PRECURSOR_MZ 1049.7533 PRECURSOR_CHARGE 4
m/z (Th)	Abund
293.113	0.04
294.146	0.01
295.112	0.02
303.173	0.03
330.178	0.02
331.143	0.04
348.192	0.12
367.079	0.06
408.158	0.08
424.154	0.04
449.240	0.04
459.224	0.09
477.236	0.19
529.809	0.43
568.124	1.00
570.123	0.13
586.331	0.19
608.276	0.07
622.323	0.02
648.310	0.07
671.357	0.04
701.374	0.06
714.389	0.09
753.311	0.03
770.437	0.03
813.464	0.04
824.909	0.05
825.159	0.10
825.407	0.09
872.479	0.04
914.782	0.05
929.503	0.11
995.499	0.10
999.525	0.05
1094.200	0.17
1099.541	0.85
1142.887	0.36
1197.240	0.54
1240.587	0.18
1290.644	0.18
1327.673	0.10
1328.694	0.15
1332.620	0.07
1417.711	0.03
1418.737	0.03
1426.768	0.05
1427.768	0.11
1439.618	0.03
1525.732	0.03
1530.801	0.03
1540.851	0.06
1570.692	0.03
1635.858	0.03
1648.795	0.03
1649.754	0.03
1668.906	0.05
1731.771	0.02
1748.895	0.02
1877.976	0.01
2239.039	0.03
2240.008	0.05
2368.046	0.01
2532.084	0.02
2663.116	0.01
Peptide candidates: {"SIFEMYEPSELESSHLTDQDNEIRATDLPERFQLR": "fairly confident, 90%"}
Modifications: none | Elemental formula: C181H279N49O64S | Calculated monoisotopic mass: 4194.9804 Da | Precursor mass error: +0.9 ppm | Intensity explained: 38% | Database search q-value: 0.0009 | From protein: Transcription elongation factor SPT6 (Supt6h, Q62383) | Taxon: Mus musculus | Neutral mass: 4194.984 Da | Order taken from the database: S1-I2, Y6-E7, P8-S13, S14-D20, E22-R24, A25-D27, L28-R35
Fragment annotation:
b3-H2O 330.178
b3 348.192
int. FEM 408.158
int. EMY 424.154
y11^3 449.240
b4-H2O 459.224
b4 477.236
y8^2 529.809
b5 608.276
y14^2 872.479
y15^2 929.503
y28^3 1099.541
y31^3 1240.587
y22^2 1327.673
y11-NH3 1328.694
y33^3 1332.620
y28^2 1648.795

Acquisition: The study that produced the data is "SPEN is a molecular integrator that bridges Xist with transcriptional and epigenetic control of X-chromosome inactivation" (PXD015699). Sample organism: Mus musculus. The sample: material: nuclear extract; extract: GFP-trap immunoprecipitate. Peptides were produced with trypsin as the protease. MS instrument: Q Exactive HF-X | fragmentation: HCD.